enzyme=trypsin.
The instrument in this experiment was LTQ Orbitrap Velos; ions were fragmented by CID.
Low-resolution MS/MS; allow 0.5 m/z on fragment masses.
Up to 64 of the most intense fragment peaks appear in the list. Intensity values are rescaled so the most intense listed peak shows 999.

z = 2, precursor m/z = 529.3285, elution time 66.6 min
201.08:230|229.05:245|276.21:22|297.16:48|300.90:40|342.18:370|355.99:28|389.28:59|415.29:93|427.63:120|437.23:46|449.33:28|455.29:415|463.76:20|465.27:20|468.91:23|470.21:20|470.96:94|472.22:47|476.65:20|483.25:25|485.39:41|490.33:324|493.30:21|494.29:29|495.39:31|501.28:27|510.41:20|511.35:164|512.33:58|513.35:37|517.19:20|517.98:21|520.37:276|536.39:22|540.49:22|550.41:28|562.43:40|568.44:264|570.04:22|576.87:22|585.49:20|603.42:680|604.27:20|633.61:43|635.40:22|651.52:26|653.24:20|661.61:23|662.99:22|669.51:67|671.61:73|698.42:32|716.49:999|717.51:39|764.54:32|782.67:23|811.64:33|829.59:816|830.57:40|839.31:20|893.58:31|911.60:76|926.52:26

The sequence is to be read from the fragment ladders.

With a charge of 2+, the precursor at m/z 529.3285 amounts to 1056.642 Da as a neutral molecule.

Reading the y ions from the C-terminus, with water plus a proton (19.018) as the start:
y2 276.21: +257.19 = tentatively A + W, or E + K/Q, or R + T, order unknown
y3 389.28: +113.07 = L/I
y4 490.33: +101.05 = T
y5 603.42: +113.09 = L/I
y6 716.49: +113.07 = L/I
y7 829.59: +113.10 = L/I
Spacing between the final y ion and MH+: 228.06 = tentatively D + L/I, or E + V, or M + P, or N + N, order unknown

In the b series, reading runs from the N-terminus and begins at a proton (1.007):
b2 229.05: +228.04 = tentatively D + L/I, or E + V, or M + P, or N + N, order unknown
b3 342.18: +113.13 = L/I
b4 455.29: +113.11 = L/I
b5 568.44: +113.15 = L/I
b6 669.51: +101.07 = T
b7 782.67: +113.16 = L/I
b8 911.60: +128.93 = E
What remains between the final b ion and the whole peptide (MH+, less water)? 128.04 = K/Q

The steps fix [gap 228.04]LLLTLE(K/Q), where a mass stands for residues that they leave open. Leu and Ile weigh the same, so both are written L.

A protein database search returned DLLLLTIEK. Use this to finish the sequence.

228.04 Da is DL, whose residues add up to 228.111.
The whole peptide comes to 1056.643 Da, against 1056.642 measured.

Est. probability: 99%
Peak identities: 201.08 a2 | 229.05 b2 | 276.21 y2 | 342.18 b3 | 389.28 y3 | 415.29 y7++ | 437.23 b4-H2O | 455.29 b4 | 490.33 y4 | 520.37 precursor-H2O++ | 550.41 b5-H2O | 568.44 b5 | 585.49 y5-H2O | 603.42 y5 | 604.27 y5 M+1 | 651.52 b6-H2O | 669.51 b6 | 698.42 y6-H2O | 716.49 y6 | 717.51 y6 M+1 | 764.54 b7-H2O | 782.67 b7 | 811.64 y7-H2O | 829.59 y7 | 830.57 y7 M+1 | 893.58 b8-H2O | 911.60 b8